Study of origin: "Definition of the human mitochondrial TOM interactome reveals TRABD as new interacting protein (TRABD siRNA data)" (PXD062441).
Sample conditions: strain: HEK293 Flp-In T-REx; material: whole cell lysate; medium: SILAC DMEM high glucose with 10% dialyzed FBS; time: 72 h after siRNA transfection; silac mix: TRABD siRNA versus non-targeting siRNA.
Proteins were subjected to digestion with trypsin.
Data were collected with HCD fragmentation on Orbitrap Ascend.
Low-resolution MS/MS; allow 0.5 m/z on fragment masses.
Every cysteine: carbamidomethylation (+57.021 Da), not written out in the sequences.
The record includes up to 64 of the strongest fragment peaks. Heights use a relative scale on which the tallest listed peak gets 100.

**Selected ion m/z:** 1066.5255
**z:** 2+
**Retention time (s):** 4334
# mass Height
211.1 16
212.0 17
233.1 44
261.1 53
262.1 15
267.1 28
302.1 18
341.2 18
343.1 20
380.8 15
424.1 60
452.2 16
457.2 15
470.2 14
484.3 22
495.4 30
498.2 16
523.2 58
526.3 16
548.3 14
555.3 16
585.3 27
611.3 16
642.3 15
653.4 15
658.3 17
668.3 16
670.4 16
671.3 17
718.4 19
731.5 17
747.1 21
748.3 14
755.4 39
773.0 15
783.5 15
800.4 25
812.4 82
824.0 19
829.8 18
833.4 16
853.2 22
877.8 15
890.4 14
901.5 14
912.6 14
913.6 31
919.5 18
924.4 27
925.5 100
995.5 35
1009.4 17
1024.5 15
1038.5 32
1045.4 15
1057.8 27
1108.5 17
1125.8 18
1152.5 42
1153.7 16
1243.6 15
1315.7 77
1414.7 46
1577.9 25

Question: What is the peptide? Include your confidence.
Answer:
* FFPYYVYNIIGGLDEEGK[+8.0142], 0.99

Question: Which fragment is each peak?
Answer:
267.1,a2
341.2,y3
452.2,y4-H2O
470.2,y4
555.3,b4
585.3,y5
718.4,b5
755.4,y7
812.4,y8
919.5,y16^2+
925.5,y9
1038.5,y10
1057.8,parent-H2O^2+
1152.5,y11
1153.7,y11 M+1
1315.7,y12
1414.7,y13
1577.9,y14

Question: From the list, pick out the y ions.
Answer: y3, y4, y5, y7, y8, y9, y10, y11, y12, y13, y14 and y16.